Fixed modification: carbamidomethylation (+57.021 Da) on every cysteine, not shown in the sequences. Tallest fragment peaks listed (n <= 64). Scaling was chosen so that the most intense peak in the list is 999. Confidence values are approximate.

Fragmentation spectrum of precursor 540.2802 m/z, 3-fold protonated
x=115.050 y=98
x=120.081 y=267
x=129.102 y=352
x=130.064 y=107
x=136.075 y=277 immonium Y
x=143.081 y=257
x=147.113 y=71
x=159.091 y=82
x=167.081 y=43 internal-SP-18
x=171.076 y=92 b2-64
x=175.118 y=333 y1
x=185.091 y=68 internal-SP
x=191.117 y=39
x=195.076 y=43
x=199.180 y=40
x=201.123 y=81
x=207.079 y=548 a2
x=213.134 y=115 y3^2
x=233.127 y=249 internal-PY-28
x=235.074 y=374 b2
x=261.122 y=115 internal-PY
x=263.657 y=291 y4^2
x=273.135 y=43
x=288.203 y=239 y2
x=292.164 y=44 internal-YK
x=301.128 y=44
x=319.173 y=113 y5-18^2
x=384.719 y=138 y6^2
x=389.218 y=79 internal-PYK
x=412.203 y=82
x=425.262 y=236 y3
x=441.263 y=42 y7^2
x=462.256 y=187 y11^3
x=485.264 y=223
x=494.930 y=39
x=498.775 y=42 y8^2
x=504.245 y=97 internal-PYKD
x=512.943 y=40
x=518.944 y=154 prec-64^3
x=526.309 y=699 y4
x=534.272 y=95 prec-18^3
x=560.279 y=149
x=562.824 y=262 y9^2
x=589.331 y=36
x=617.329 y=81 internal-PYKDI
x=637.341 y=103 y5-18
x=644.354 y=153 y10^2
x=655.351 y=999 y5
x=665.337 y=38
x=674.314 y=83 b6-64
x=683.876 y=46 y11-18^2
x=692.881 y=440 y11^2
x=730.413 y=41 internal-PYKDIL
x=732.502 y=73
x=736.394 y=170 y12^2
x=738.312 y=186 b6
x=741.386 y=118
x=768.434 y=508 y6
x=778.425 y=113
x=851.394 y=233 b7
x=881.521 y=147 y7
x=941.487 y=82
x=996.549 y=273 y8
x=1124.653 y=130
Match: M(ox)SPYKDILETHLR (99%)
Elemental formula: C71H115N19O22S; Error: +0.2 ppm; Backbone bonds with an ion: 12 of 12

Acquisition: The sample material stems from Homo sapiens. The sample: strain: M9-ENL1; material: cell lysate; extract: neutravidin pull-down with biotinylated micheliolide probe. The proteins were cleaved with trypsin. Instrument: Q Exactive Plus, HCD.